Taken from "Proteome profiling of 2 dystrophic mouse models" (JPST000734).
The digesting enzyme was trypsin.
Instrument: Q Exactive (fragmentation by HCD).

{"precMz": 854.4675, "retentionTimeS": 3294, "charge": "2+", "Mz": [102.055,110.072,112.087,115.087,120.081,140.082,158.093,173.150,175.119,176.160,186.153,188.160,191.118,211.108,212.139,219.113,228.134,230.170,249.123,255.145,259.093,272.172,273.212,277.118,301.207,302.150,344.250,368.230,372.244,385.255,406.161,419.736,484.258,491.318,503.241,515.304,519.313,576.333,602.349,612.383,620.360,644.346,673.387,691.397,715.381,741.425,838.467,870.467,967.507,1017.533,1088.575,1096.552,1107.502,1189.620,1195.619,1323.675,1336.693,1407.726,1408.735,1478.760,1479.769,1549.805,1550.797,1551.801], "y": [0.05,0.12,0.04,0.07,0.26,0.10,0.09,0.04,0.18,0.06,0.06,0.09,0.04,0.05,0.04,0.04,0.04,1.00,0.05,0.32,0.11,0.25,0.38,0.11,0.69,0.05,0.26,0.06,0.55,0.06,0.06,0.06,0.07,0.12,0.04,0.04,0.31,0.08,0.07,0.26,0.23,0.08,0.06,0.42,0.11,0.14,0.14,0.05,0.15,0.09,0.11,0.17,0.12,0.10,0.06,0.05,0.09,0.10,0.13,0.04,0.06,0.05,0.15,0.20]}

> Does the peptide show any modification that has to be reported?
Yes (a TMT 6/10/11-plex tag on the N-terminus).

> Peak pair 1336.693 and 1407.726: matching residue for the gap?
The gap equals 71.033 and corresponds to alanine (A), which has a residue mass of 71.037.

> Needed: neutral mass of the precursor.
The m/z less the proton mass (1.00728), all multiplied by 2, is 1706.920 Da.

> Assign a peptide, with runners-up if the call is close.
(+229.16)-AAFTAFEEVQLPR, probability 99%

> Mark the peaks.
230.170 intact tag, 301.207 b1, 372.244 b2, 691.397 b5, 273.212 a1, 255.145 y2-NH3, 519.313 b3, 612.383 y5, 344.250 a2, 120.081 immonium F, 272.172 y2, 620.360 b4, 175.119 y1, 1096.552 b8, 967.507 b7, 741.425 y6, 838.467 b6, 1408.735 y12 13C, 491.318 a3, 1088.575 y9, 277.118 int(FE), 259.093 int(EE), 1407.726 y12, 1189.620 y10, 1336.693 y11, 1017.533 y8, 158.093 y1-NH3, 602.349 b4-H2O, 368.230 y3-NH3, 406.161 int(FEE), 673.387 b5-H2O, 385.255 y3, 1195.619 b9, 102.055 immonium E, 249.123 int(FT), 1323.675 b10, 870.467 y7, 228.134 int(VQ), 112.087 immonium R-NH3, 191.118 int(AF-CO), 219.113 int(AF)

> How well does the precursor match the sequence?
The calculated m/z comes out at 854.4670, for an error of +0.6 ppm.

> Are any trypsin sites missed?
There are none.